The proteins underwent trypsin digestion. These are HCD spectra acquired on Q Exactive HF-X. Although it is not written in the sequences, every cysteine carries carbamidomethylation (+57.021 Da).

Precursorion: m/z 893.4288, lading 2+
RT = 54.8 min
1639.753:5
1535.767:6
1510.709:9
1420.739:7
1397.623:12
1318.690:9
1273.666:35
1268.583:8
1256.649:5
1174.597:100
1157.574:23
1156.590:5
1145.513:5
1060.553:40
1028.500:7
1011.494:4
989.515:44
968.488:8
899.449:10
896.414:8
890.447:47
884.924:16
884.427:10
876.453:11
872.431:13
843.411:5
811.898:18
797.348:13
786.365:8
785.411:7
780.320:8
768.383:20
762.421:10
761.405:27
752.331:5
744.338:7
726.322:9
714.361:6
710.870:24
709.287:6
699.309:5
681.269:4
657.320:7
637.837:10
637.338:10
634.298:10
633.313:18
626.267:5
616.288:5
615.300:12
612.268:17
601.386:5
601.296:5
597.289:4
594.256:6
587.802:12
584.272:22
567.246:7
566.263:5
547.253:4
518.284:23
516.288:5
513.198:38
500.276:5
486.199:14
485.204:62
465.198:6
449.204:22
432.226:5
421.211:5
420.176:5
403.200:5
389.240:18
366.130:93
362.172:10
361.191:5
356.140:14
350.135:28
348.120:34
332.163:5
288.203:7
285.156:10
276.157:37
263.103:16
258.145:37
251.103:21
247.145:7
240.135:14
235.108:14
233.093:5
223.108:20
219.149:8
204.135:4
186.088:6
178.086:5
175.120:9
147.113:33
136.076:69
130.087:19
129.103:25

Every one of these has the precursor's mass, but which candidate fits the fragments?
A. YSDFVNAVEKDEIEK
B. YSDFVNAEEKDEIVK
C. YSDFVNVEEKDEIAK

Selected: A, YSDFVNAVEKDEIEK. b and y ions with a match: 29 for A, 19 for B and 17 for C.

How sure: 0.99
Ion assignments:
  129.103 y1-H2O
  130.087 y1-NH3
  136.076 Y immonium
  147.113 y1
  186.088 internal NA
  219.149 internal FV-CO
  223.108 a2
  233.093 b2-H2O
  235.108 internal DF-CO
  247.145 internal FV
  251.103 b2
  258.145 y2-H2O
  263.103 internal DF
  276.157 y2
  285.156 internal VNA
  348.120 b3-H2O
  350.135 internal SDF
  361.191 internal FVN
  362.172 internal DFV
  366.130 b3
  389.240 y3
  432.226 internal FVNA
  449.204 internal SDFV
  485.204 a4
  500.276 y4-H2O
  513.198 b4
  518.284 y4
  584.272 a5
  587.802 y10++
  594.256 b5-H2O
  612.268 b5
  615.300 y5-H2O
  616.288 y5-NH3
  633.313 y5
  637.338 y11++
  637.837 y11++ iso1
  699.309 b12++
  709.287 b6-NH3
  710.870 y12++
  761.405 y6
  768.383 y13++
  780.320 b7-NH3
  797.348 b7
  811.898 y14++
  872.431 y7-H2O
  884.427 precursor-H2O++
  884.924 precursor-NH3++
  890.447 y7
  896.414 b8
  989.515 y8
  1060.553 y9
  1156.590 y10-H2O
  1157.574 y10-NH3
  1174.597 y10
  1256.649 y11-NH3
  1268.583 b11
  1273.666 y11
  1397.623 b12
  1420.739 y12
  1510.709 b13
  1535.767 y13
  1639.753 b14